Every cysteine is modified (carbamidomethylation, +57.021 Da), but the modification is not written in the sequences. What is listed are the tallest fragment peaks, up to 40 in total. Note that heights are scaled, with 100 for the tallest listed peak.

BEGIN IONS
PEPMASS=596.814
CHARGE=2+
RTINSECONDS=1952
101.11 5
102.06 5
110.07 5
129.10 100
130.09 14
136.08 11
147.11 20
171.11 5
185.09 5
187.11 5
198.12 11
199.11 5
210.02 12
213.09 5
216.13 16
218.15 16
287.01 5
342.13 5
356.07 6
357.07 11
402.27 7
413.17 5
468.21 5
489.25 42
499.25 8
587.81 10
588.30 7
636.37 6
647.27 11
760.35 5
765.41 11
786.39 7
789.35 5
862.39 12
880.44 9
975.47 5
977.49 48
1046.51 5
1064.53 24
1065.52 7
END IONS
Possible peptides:
1. KSPDEAYAIAK | almost certain
Mods: none
Monoisotopic mass: 1191.6136 Da
Intensity explained: 83%
Source protein: Succinate--CoA ligase [ADP-forming] subunit beta, mitochondrial (SUCLA2, Q9P2R7)
Location: 78-88
Precursor neutral mass: 1191.613 Da
Peptide ends: one end was not made by the enzyme
Peak identities: 101.11 a1, 102.06 Imm-E, 129.10 y1-H2O, 130.09 y1-NH3, 136.08 Imm-Y, 147.11 y1, 185.09 int. SP, 198.12 b2-H2O, 199.11 b2-NH3, 213.09 int. PD, 216.13 b2, 218.15 y2, 342.13 int. PDE, 402.27 y4, 413.17 int. PDEA, 489.25 y9++, 587.81 precursor-H2O++, 588.30 precursor-NH3++, 636.37 y6, 647.27 int. PDEAYA, 765.41 y7, 862.39 b8, 880.44 y8, 975.47 b9, 977.49 y9, 1046.51 b10, 1064.53 y10

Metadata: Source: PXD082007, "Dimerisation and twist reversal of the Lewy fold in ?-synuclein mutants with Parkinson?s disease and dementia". This sample is of Homo sapiens origin. Sample conditions: material: brain; extract: sarkosyl-insoluble fraction; method: label-free LC-MS/MS, Q Exactive Plus. enzyme=trypsin. Acquired with HCD fragmentation.